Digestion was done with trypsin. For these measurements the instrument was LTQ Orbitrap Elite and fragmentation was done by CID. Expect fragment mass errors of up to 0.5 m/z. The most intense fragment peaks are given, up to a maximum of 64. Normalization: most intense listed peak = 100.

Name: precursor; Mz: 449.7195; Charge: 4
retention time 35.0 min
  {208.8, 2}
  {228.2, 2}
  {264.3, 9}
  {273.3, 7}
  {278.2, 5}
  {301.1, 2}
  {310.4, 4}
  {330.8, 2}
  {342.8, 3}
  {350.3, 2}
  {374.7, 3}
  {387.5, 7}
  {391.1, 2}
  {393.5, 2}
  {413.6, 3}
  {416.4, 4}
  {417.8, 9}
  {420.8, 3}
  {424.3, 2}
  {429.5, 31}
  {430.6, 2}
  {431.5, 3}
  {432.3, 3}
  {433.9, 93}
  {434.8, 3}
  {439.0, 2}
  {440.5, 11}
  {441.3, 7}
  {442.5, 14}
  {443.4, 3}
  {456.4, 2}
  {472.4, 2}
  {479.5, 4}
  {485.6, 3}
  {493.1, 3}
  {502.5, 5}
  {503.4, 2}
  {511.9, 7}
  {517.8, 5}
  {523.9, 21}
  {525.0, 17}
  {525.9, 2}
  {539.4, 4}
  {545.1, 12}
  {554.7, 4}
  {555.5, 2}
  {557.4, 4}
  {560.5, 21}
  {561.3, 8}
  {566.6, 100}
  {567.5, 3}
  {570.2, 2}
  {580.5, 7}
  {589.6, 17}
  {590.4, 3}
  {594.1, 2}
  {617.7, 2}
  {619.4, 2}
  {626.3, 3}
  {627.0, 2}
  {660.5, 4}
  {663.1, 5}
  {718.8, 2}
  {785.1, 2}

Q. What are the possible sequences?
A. VKDEM(+15.99)EM(+15.99)QLDELRK (0.99)

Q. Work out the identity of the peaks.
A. b2 (228.2), y3 (416.4), y10³⁺ or y7-H2O²⁺ (442.5), y12³⁺ (523.9), y4 (545.1), y13³⁺ (566.6), y9²⁺ (589.6), y5 (660.5)

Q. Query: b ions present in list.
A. b2.

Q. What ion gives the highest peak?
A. The m/z 566.6 peak is y13³⁺, meaning the last 13 residues (KDEMEMQLDELRK), charge 3+.

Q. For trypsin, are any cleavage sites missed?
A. 2 left uncut: after K2 and R13.